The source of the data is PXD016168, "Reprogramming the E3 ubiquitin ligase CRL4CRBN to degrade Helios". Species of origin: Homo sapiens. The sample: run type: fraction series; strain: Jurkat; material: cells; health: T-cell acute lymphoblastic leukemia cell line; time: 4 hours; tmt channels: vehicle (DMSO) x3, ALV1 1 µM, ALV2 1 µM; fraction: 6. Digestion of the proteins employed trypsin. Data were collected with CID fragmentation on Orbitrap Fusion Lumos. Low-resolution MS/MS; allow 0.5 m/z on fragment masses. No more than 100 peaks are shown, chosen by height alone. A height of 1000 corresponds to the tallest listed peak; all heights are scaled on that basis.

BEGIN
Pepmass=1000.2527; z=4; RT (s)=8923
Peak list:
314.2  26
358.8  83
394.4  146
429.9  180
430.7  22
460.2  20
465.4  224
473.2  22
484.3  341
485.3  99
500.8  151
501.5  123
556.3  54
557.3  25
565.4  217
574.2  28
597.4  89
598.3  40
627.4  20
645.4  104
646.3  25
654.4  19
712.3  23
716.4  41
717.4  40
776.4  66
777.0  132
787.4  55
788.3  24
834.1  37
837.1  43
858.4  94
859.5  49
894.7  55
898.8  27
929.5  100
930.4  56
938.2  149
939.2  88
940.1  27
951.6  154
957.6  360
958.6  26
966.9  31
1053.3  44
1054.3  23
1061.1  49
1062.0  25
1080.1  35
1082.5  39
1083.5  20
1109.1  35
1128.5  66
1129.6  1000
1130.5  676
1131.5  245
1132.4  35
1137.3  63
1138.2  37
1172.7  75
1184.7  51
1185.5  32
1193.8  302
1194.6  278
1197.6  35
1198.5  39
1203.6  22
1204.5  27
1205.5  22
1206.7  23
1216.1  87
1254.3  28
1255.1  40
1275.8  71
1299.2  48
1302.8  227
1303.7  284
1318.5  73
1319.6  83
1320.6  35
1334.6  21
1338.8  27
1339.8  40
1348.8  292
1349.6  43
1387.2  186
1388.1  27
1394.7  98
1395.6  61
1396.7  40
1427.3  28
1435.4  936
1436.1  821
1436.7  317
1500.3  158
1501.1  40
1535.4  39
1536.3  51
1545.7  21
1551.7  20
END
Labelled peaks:
484.3 → y4
597.4 → y5
712.3 → y6
1082.5 → y10
1197.6 → y11
1551.7 → y14
1302.8 → y24++
1435.4 → y27++
1535.4 → y29++
473.2 → b3
574.2 → b4
645.4 → b5
716.4 → b6
358.8 → b6++
787.4 → b7
394.4 → b7++
858.4 → b8
429.9 → b8++
929.5 → b9
465.4 → b9++
500.8 → b10++
1129.6 → b11
565.4 → b11++
1394.7 → b14
556.3 → b4-H2O
627.4 → b5-H2O
485.3 → y4 iso1
557.3 → b4-H2O iso1
598.3 → y5 iso1
646.3 → b5 iso1
788.3 → b7 iso1
859.5 → b8 iso1
930.4 → b9 iso1
1083.5 → y10 iso1
1130.5 → b11 iso1
1395.6 → b14 iso1
Hits:
#1 [TMT6plex]-TAATAAAAAAEPPAPPPPPPPEEDPEQDSGPEDLPLVR 0.99
Mods: a TMT 6/10/11-plex tag on the N-terminus | Molecular formula: C173[13C]4H274N43[15N]O61 | Monoisotopic mass: 3996.9796 Da | Explained intensity: 48% | Backbone bonds with an ion: 16 of 37 | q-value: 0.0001 | Protein match: Retinoblastoma-associated protein (RB1, P06400) | Location: 9-46 | Taxon: Homo sapiens | Observed mass: 3996.982 Da